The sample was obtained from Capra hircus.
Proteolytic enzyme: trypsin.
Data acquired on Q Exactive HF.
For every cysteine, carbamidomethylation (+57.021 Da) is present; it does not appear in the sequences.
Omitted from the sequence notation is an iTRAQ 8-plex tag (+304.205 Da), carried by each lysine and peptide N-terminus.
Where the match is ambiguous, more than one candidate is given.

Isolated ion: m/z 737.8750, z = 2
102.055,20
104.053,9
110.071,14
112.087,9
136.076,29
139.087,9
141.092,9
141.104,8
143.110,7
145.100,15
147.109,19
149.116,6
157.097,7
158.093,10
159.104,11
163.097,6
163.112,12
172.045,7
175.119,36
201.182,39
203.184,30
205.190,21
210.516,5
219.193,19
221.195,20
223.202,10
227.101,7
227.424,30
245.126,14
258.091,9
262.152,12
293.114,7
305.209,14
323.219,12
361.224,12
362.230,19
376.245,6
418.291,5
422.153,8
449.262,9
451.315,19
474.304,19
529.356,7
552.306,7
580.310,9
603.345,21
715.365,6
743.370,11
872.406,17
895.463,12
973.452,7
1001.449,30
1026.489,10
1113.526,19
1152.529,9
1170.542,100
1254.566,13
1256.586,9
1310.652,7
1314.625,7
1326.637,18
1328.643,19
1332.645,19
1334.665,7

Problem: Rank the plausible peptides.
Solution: GSMYEELVSR
Confidence: high
Could also be: none found

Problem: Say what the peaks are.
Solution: 102.055 is E immonium | 104.053 is M immonium | 112.087 is R-NH3 immonium | 136.076 is Y immonium | 158.093 is y1-NH3 | 175.119 is y1 | 245.126 is y2-NH3 | 262.152 is y2 | 361.224 is y3 | 362.230 is b1 | 422.153 is internal-YEE | 449.262 is b2 | 474.304 is y4 | 552.306 is a3 | 580.310 is b3 | 603.345 is y5 | 715.365 is y6-NH3 | 743.370 is b4 | 872.406 is b5 | 895.463 is y7 | 1001.449 is b6 | 1026.489 is y8 | 1113.526 is y9

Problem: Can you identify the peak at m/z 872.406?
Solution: The ion at m/z 872.406 is b5, corresponding to the first 5 residues (GSMYE), charge 1+.

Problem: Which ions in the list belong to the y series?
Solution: y1, y2, y3, y4, y5, y7, y8 and y9.